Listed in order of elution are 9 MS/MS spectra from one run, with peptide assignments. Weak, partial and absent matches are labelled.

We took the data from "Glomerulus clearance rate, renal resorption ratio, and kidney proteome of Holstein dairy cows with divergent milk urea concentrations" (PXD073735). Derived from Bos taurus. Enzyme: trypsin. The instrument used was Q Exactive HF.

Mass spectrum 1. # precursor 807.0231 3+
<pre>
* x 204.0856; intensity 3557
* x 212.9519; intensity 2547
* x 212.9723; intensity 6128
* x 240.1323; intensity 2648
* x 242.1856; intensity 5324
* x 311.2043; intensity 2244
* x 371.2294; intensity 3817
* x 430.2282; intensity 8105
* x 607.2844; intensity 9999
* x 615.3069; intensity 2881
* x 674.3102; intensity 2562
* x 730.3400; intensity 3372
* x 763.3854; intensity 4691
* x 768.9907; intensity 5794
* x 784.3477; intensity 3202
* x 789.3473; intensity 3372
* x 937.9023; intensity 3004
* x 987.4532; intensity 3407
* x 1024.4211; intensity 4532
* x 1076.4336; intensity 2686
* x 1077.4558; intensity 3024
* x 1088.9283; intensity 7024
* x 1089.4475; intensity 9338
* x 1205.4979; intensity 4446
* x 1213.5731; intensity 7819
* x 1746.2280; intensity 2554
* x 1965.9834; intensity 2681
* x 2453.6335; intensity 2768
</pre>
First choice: LKEC(+71.04)EDASEEPEEKDANPGEK picked at isotope +1
Certainty: 90%
Other possibilities: none in contention
Measured neutral mass: 2418.047 Da (M+1 peak)
Residues the ladder does not order: C4-E5, A7-E10, P11-K14, P18-K21
Peak identities: 430.2282: y4, 615.3069: y6, 730.3400: y7, 1213.5731: y11, 607.2844: y11^2+, 1024.4211: y18^2+, 1088.9283: y19^2+, 768.9907: y20^3+, 242.1856: b2, 371.2294: b3, 674.3102: b5, 789.3473: b6, 1205.4979: b10, 937.9023: b16^2+

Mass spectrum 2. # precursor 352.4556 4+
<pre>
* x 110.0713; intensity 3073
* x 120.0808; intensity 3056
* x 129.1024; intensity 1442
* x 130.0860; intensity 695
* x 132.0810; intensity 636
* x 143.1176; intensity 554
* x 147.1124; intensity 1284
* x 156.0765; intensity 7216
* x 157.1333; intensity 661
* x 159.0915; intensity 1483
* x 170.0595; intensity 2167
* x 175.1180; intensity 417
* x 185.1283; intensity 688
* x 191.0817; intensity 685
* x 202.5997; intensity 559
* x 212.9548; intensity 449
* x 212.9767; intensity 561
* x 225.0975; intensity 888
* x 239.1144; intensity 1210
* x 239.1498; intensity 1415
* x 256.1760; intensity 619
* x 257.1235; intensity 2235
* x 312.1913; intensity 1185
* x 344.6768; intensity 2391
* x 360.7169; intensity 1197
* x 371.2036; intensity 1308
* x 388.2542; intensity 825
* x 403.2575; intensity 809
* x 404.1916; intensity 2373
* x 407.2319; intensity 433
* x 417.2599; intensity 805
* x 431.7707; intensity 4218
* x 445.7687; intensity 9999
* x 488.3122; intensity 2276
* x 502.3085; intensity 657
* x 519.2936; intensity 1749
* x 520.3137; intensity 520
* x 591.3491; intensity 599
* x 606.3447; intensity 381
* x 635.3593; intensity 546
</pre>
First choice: VRPNRPLGLFTH
Certainty: 99%
Other possibilities: none in contention
Measured neutral mass: 1405.793 Da
Cleavage: one end was not made by the enzyme
Residues the ladder does not order: V1-R2, P3-R5
Peak identities: 156.0765: y1, 257.1235: y2, 404.1916: y3, 202.5997: y3^2+, 256.1760: b2, 312.1913: b5^2+, 360.7169: b6^2+, 417.2599: b7^2+, 445.7687: b8^2+, 502.3085: b9^2+, 239.1144: y2-H2O, 239.1498: b2-NH3, 120.0808: b2-NH3^2+, 606.3447: b5-NH3, 635.3593: internal-PNRPLG, 110.0713: Imm-H

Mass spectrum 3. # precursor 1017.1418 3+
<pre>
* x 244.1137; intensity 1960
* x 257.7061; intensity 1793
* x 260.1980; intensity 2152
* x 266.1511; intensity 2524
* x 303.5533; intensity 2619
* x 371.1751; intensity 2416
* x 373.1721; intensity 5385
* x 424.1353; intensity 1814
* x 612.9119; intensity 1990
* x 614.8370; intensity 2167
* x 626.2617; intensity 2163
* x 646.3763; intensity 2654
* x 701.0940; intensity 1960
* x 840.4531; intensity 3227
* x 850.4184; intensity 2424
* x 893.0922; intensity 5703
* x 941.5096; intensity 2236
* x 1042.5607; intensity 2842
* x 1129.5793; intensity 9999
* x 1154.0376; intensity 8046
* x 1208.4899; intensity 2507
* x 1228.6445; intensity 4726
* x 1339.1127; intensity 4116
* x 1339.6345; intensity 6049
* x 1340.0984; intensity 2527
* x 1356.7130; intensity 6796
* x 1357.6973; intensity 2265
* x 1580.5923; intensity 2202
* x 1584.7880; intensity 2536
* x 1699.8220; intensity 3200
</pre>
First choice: VGDTPC(+71.04)VGSGGYADN(+0.98)DIGAVSTTGHGESILK
Certainty: 80%
Other possibilities: none in contention
Measured neutral mass: 3048.404 Da
Peak identities: 260.1980: y2, 646.3763: y6, 840.4531: y8, 941.5096: y9, 1042.5607: y10, 1129.5793: y11, 1228.6445: y12, 614.8370: y12^2+, 1356.7130: y14, 1699.8220: y17, 850.4184: y17^2+, 1154.0376: y24^2+, 1339.1127: y27^2+, 373.1721: b4, 1580.5923: b16, 626.2617: b6-H2O, 371.1751: internal-PC(+71.04)V

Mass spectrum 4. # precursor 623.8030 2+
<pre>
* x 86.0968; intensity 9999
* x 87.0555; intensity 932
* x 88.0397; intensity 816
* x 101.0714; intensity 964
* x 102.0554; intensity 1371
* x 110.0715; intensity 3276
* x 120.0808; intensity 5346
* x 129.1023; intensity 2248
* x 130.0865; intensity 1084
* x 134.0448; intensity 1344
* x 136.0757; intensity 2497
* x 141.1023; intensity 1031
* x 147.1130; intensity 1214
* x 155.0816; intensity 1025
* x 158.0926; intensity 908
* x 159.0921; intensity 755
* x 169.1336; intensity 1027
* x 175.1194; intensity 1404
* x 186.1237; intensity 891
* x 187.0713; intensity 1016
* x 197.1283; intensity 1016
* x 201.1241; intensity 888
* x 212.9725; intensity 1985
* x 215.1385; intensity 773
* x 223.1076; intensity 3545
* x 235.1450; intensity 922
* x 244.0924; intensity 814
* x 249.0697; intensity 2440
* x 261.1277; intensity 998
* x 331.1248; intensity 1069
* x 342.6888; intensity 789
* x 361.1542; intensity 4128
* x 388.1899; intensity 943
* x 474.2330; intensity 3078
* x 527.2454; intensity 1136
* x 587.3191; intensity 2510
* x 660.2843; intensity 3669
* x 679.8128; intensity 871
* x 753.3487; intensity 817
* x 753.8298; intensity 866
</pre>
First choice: NVM(+15.99)LLPVGSADD
Certainty: 75%
Other possibilities: none in contention
Measured neutral mass: 1245.591 Da
Peak identities: 134.0448: y1, 249.0697: y2, 660.2843: y7, 361.1542: b3, 474.2330: b4, 587.3191: b5, 87.0555: a1, 186.1237: a2, 169.1336: internal-PV-CO, 187.0713: internal-AD, 197.1283: internal-PV, 261.1277: internal-M(+15.99)L, 331.1248: internal-GSAD, 527.2454: internal-PVGSAD, 86.0968: Imm-L/I, 88.0397: Imm-D

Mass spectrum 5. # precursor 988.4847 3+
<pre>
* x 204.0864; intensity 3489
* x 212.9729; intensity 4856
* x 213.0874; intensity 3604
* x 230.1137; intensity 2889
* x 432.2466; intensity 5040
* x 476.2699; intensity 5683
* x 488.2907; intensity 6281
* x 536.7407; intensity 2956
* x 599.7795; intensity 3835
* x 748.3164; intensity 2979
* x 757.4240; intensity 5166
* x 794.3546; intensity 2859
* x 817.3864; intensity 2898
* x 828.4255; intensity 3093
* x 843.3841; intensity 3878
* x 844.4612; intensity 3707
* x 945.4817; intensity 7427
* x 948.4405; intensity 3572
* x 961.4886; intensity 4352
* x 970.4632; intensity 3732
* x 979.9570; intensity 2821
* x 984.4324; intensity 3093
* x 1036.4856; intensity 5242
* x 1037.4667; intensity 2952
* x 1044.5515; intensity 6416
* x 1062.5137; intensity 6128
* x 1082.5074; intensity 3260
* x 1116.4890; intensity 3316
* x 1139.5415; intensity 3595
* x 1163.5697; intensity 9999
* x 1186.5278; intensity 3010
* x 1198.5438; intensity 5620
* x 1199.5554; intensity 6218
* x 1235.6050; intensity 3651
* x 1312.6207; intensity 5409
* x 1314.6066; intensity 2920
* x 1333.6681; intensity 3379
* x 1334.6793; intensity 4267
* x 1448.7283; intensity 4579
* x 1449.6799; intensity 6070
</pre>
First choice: KSIPDMYAEYLMAN(+0.98)GLTTQEEVSEIK picked at isotope +2
Certainty: 50%
Other possibilities: KSIPDMYAEYLMANGLTTQEEVSEIK picked at isotope +3 (40%)
Measured neutral mass: 2962.432 Da (M+2 peak)
Peak identities, assuming the first: 476.2699: y4, 961.4886: y8, 1062.5137: y9, 1163.5697: y10, 1333.6681: y12, 1448.7283: y13, 1198.5438: b10, 599.7795: b10^2+, 843.3841: b15^2+, 817.3864: b7-H2O, 1199.5554: b10 13C, 1334.6793: y12 13C

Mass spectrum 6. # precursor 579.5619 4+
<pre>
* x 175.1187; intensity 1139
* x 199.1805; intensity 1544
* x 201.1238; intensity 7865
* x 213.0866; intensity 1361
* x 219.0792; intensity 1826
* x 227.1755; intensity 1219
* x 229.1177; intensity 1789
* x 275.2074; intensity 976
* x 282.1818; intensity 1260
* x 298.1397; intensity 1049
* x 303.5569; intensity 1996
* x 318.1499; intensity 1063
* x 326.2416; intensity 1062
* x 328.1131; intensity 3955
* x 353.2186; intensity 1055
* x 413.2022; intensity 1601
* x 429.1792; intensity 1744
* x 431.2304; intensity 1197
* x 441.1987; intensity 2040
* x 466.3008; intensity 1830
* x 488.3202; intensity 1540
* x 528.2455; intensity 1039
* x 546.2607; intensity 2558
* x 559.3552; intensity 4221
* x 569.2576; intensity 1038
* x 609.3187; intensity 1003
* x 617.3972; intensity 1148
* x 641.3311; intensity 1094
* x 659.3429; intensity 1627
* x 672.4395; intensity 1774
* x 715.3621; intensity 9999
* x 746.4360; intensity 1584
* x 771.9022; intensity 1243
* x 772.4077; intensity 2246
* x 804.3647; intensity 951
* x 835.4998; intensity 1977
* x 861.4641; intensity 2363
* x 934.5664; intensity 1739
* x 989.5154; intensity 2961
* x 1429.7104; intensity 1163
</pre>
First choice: DLSMVILLPDDIQDEATGLKK picked at isotope +1
Certainty: 99%
Other possibilities: none in contention
Measured neutral mass: 2314.218 Da (M+1 peak)
Residues the ladder does not order: D1-L2, S3-V5, P9-D10, D11-I12, A16-L19
Peak identities: 275.2074: y2, 617.3972: y6, 746.4360: y7, 861.4641: y8, 431.2304: y8^2+, 989.5154: y9, 609.3187: y11^2+, 1429.7104: y13, 715.3621: y13^2+, 771.9022: y14^2+, 229.1177: b2, 546.2607: b5, 659.3429: b6, 298.1397: b3-H2O, 429.1792: b4-H2O, 528.2455: b5-H2O, 641.3311: b6-H2O, 201.1238: a2, 199.1805: internal-IL-CO, 213.0866: internal-PD, 219.0792: internal-SM, 227.1755: internal-IL, 318.1499: internal-SMV, 326.2416: internal-VIL, 328.1131: internal-PDD, 441.1987: internal-LPDD, 569.2576: internal-PDDIQ, 772.4077: y14^2+ 13C

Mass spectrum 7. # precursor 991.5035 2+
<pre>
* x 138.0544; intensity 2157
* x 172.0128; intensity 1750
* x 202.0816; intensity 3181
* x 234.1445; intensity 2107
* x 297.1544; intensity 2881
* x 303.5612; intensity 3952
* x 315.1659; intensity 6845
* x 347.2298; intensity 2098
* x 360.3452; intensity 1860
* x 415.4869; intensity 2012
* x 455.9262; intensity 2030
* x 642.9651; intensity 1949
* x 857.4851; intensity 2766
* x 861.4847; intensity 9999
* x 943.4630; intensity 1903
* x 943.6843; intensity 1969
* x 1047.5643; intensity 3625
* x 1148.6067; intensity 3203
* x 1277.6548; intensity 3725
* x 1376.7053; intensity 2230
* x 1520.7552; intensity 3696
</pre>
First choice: NSLFGSVETWPW(+3.99)QVLSK
Certainty: 75%
Other possibilities: NSLFGSVETW(+3.99)PWQVLSK (10%)
Measured neutral mass: 1980.992 Da
Peak identities, assuming the first: 234.1445: y2, 347.2298: y3, 861.4847: y7, 1047.5643: y8, 1148.6067: y9, 1277.6548: y10, 1376.7053: y11, 1520.7552: y13, 202.0816: b2, 315.1659: b3, 297.1544: b3-H2O

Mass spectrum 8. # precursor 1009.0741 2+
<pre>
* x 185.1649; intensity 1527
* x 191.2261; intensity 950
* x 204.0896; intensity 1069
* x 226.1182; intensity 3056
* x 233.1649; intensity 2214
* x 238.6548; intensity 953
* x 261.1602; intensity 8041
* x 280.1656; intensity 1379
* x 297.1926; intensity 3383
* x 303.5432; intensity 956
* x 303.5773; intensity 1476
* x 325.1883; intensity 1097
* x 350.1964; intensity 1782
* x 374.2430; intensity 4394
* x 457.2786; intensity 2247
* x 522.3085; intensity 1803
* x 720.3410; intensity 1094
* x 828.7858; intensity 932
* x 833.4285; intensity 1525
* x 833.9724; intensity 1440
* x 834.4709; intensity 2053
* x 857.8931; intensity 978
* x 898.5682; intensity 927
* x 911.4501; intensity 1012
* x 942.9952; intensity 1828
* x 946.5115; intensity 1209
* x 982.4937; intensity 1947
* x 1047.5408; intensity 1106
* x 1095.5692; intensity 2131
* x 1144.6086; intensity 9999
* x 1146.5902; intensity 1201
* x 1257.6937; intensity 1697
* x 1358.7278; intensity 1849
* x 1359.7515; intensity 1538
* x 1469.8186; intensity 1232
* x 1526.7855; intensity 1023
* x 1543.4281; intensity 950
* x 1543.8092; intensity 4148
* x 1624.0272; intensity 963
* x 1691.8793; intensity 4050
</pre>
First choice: FLLVGQTLPTLLDEDLTK picked at isotope +1
Certainty: 99%
Other possibilities: none in contention
Measured neutral mass: 2016.134 Da (M+1 peak)
Residues the ladder does not order: F1-L2, G5-Q6, D13-K18
Peak identities: 720.3410: y6, 833.4285: y7, 946.5115: y8, 1047.5408: y9, 1144.6086: y10, 1257.6937: y11, 1358.7278: y12, 1543.8092: y14, 261.1602: b2, 374.2430: b3, 1526.7855: y14-NH3, 233.1649: a2

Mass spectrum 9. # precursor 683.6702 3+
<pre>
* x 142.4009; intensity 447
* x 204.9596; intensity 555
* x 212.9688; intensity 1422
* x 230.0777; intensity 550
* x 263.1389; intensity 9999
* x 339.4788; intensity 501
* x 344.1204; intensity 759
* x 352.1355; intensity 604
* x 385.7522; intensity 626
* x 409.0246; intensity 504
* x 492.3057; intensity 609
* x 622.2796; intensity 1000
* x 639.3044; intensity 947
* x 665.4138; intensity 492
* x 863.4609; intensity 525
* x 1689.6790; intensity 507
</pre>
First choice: DNNPVVVLENELMYGVPF
Certainty: 60%
Other possibilities: none in contention
Measured neutral mass: 2047.989 Da
Peak identities: 263.1389: y2, 230.0777: b2, 344.1204: b3, 639.3044: b6, 622.2796: b6-NH3, 352.1355: internal-MYG